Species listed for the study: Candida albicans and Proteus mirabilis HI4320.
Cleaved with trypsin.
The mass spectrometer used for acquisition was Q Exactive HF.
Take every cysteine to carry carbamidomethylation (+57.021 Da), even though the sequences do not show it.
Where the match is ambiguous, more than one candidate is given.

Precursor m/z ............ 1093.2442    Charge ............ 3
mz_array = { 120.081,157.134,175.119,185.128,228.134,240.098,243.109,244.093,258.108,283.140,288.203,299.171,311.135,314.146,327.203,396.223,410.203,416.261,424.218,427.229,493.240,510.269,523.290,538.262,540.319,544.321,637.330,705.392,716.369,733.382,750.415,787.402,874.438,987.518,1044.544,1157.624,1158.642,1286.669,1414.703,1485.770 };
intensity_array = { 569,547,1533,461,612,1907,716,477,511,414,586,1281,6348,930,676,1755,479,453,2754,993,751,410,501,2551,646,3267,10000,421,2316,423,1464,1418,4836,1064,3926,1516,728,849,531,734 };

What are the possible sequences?
(pyro)-QQALNVLINQALLDQFAQELGISAGDQQIR, probability 99%

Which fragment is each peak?
y1 175.12; y2 288.20; y3 416.26; y4 544.32; y6 716.37; y7 787.40; y8 874.44; y9 987.52; y10 1044.54; y11 1157.62; y12 1286.67; y14 1485.77; b2 240.10; b3 311.14; b4 424.22; b5 538.26; b6 637.33; b7 750.42; b7-NH3 733.38; a3 283.14; a4 396.22; a5 510.27; internal AL-CO 157.13; internal AL 185.13; internal LN 228.13; internal NQ 243.11; internal DQ 244.09; internal QE 258.11; internal ALN 299.17; internal NQA 314.15; internal LNV 327.20; internal QALN 427.23; immonium F 120.08

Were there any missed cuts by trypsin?
None present.

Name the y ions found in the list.
y1, y2, y3, y4, y6, y7, y8, y9, y10, y11, y12 and y14.